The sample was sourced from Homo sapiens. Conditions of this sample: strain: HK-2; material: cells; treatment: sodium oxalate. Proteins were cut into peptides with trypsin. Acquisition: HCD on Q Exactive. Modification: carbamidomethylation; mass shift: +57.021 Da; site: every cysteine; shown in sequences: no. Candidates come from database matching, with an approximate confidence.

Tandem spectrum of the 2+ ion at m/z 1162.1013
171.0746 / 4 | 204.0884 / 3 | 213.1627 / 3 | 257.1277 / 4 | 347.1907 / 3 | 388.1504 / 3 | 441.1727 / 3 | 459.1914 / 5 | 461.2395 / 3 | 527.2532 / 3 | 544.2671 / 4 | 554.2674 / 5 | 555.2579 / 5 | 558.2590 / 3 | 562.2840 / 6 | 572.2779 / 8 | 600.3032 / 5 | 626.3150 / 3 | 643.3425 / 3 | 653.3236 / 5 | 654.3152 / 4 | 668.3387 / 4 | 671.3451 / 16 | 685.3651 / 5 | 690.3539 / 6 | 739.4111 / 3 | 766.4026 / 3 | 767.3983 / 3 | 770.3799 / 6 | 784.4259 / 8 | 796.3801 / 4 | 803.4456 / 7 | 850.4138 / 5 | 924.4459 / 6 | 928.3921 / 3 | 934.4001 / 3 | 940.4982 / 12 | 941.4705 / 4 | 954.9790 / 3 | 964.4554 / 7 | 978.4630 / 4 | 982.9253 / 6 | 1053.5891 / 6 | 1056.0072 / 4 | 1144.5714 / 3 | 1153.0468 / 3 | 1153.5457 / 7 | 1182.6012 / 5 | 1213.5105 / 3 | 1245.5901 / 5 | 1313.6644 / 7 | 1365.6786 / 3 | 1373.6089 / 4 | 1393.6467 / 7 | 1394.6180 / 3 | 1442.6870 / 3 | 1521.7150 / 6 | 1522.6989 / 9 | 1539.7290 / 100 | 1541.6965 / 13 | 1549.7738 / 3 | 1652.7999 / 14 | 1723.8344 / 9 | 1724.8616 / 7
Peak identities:
347.19 → y(3)
461.24 → y(4)
562.28 → y(5)
690.35 → y(6)
940.50 → y(8)
1053.59 → y(9)
1182.60 → y(10)
1313.66 → y(11)
1442.69 → y(12)
1539.73 → y(13)
770.38 → y(13) 2+
1652.80 → y(14)
1723.83 → y(15)
954.98 → y(17) 2+
1056.01 → y(19) 2+
213.16 → b(2)
600.30 → b(6)
671.35 → b(7)
784.43 → b(8)
544.27 → y(5)-H2O
1521.72 → y(13)-H2O
1522.70 → y(13)-NH3
653.32 → b(7)-H2O
654.32 → b(7)-NH3
766.40 → b(8)-H2O
767.40 → b(8)-NH3
1365.68 → b(13)-H2O
643.34 → a(7)
257.13 → int GQA
388.15 → int SDGQ
Top candidate: LVSDGQALPEMEIHLQTNAEK
Assignment confidence: very strong, 99%
Alternatives: none found
Mass error: +15.3 ppm | Matched intensity: 62% | Bond coverage: 14 of 20 | Protein's organism: Homo sapiens | Precursor neutral mass: 2322.188 Da | Order not fixed by the main ion series: L1-V2, S3-D4, G5-Q6, H14-L15, A19-K21